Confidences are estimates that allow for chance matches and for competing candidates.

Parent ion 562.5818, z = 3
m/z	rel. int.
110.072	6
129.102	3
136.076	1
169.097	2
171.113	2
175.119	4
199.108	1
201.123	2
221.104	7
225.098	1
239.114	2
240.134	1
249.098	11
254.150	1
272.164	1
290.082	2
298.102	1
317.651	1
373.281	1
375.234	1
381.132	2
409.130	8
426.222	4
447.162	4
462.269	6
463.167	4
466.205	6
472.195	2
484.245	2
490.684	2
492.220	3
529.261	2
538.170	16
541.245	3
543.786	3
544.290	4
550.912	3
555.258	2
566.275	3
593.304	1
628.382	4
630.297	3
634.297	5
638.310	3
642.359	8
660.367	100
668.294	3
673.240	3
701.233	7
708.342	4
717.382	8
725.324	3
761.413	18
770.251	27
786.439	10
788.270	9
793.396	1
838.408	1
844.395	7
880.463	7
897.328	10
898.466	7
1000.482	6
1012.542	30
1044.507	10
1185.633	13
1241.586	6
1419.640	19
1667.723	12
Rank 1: [Gln->pyro-Glu]-QHC[Carbamidomethyl]EYSHTPTSLSR 0.99
Calculated mass: 1684.7264 Da
Mass error: -1.7 ppm
Intensity explained: 61%
Bonds covered: 10 of 13
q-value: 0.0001
From protein: Mitochondrial cardiolipin hydrolase (CHLREDRAFT_190403, A8IW99)
Organism: Chlamydomonas reinhardtii
Order not shown by the fragments: Q1-H2, P9-T10, L12-S13
What each peak is:
660.37 → y_6
770.25 → b_6-H2O
1419.64 → y_12-H2O
761.41 → y_7
538.17 → b_4
249.10 → b_2
788.27 → b_6
409.13 → b_3
642.36 → y_6-H2O
880.46 → y_8-H2O
898.47 → y_8
221.10 → a_2
701.23 → b_5
462.27 → y_4
110.07 → immonium H
463.17 → b_7^2+
175.12 → y_1
673.24 → a_5
630.30 → y_11-H2O^2+
566.28 → y_10-NH3^2+
290.08 → internal C[Carbamidomethyl]E
171.11 → internal TP-CO
381.13 → a_3
484.25 → y_9-H2O^2+
239.11 → internal HT
201.12 → internal SL
136.08 → immonium Y
199.11 → internal TP
375.23 → y_3
225.10 → internal SH

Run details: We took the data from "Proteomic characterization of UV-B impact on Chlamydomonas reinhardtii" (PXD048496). Sample species: Chlamydomonas reinhardtii. Sample details: material: cells, membrane-enriched pellet; treatment: control (UV-B blocked); time: 16 h; medium: High Salt Medium. For digestion, trypsin was used. Instrument: Q Exactive HF.